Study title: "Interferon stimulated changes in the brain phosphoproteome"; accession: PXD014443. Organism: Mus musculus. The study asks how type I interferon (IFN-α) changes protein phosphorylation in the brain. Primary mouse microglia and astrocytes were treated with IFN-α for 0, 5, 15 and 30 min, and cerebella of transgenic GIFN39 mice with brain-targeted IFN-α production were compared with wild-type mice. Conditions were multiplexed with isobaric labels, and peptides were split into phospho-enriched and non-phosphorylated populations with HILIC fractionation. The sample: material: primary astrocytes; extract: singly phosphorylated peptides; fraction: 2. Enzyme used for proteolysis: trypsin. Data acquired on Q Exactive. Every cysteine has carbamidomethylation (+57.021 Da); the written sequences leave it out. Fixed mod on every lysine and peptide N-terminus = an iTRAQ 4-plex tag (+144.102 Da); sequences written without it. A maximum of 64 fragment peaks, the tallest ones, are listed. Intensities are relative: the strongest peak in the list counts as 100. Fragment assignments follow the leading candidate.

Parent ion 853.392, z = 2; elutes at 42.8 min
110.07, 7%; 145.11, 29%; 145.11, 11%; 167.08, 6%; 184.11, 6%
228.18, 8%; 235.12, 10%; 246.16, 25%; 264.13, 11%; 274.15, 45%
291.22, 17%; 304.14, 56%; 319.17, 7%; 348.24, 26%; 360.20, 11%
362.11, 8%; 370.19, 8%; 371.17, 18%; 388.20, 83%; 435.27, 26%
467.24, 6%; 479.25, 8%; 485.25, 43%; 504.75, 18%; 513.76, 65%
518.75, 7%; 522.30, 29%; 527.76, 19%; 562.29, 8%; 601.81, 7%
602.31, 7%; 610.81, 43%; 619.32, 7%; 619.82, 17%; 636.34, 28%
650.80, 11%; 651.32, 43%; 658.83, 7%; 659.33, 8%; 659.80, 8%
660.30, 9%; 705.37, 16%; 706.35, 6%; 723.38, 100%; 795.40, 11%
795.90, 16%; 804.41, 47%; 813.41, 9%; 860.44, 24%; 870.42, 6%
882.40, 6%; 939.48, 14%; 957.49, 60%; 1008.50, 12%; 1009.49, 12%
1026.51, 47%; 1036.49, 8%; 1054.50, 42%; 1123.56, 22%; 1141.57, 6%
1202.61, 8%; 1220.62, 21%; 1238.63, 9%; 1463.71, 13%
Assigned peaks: 291.22 = y1+ +K; 348.24 = y2+ +G; 435.27 = y3+ +S; 522.30 = y4+ +S; 636.34 = y5+ +N; 723.38 = y6+ +S; 860.44 = y7+ +H; 957.49 = y8+ +P; 479.25 = y8++; 659.80 = y11++ +PPS[Phospho]; 274.15 = b1+ +E; 388.20 = b2+ +N; 485.25 = b3+ +P; 619.32 = y5-NH3+; 705.37 = y6-H2O+; 706.35 = y6-NH3+; 939.48 = y8-H2O+; 1026.51 = y9-H3PO4+; 513.76 = y9-H3PO4++; 1123.56 = y10-H3PO4+; 562.29 = y10-H3PO4++; 1220.62 = y11-H3PO4+; 610.81 = y11-H3PO4++; 370.19 = b2-H2O+; 371.17 = b2-NH3+; 467.24 = b3-H2O+; 651.32 = b5-H3PO4+; 246.16 = a1+; 360.20 = a2+; 804.41 = precursor-H3PO4++; 235.12 = int. PH; 362.11 = int. PPS[Phospho]; 110.07 = imm H; 145.11 = intact tag; 660.30 = y11++ 13C
Putative peptide: ENPPS[Phospho]PHSNSSGK [99%]
PTMs: phosphorylation on S5
Formula: C62[13C]6H109N20[15N]2O27P
Calculated monoisotopic mass: 1704.7712 Da
Organism: Mus musculus